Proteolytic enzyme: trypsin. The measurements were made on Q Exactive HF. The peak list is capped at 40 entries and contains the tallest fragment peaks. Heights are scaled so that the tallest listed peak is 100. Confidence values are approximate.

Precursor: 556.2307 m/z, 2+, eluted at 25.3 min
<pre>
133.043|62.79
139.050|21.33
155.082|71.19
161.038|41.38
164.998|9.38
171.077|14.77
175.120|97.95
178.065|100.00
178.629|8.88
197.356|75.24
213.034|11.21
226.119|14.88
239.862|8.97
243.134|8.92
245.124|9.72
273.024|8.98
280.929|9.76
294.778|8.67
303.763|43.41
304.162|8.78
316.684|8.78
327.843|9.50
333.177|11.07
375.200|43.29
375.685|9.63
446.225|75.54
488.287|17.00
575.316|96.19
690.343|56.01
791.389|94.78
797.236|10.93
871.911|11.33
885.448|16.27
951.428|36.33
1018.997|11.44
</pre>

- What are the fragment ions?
  175.120 = y1 | 304.162 = y2 | 375.200 = y3 | 488.287 = y4 | 575.316 = y5 | 690.343 = y6 | 791.389 = y7 | 951.428 = y8 | 133.043 = a1

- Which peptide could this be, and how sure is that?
  C[+57.0215]C[+57.0215]TDSLAER (very high)